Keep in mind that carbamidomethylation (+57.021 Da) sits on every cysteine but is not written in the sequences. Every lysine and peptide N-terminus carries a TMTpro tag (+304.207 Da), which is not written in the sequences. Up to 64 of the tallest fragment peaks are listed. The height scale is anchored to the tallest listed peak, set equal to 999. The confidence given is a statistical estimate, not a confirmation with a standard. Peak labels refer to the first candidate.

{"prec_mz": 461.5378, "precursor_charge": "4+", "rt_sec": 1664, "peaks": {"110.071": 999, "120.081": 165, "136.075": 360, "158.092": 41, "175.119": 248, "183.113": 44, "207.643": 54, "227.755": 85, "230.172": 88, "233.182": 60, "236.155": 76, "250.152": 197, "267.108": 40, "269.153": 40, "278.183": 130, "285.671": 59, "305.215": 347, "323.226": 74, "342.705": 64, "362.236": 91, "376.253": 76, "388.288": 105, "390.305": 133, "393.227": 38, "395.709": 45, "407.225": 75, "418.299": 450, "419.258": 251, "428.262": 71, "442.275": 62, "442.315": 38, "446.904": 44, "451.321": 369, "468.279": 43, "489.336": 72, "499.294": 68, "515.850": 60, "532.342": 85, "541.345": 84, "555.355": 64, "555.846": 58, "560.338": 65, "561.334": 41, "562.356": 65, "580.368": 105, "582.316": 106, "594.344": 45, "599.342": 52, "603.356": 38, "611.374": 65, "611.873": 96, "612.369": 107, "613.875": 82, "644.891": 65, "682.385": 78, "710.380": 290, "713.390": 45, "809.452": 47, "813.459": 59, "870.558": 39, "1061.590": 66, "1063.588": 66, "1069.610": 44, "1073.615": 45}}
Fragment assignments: immonium H 110.071 | immonium F 120.081 | b2^2+ 278.183 | whole tag 305.215 | b3^2+ 342.705 | a1 390.305 | b4^2+ 407.225 | b1 418.299 | y2^2+ 442.315 | y1 451.321 | y3^2+ 515.850 | b2 555.355 | y4^2+ 580.368 | y5^2+ 644.891
Putative peptide: IHEEFKK (99%)
Mods: only the fixed ones
Formula: C67[13C]21H142N14[15N]6O21
Share of listed intensity explained: 42%
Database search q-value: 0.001
Protein: MARVEL domain-containing protein 2 (MARVELD2, Q8N4S9)
Position in protein: 509-515
Species: Homo sapiens
Residues whose order the peaks leave open: none

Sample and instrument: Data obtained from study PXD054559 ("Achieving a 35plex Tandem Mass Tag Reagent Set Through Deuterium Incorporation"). Source organism: Homo sapiens. Recorded for this sample: material: cells. Digested with trypsin. Dissociation method: HCD.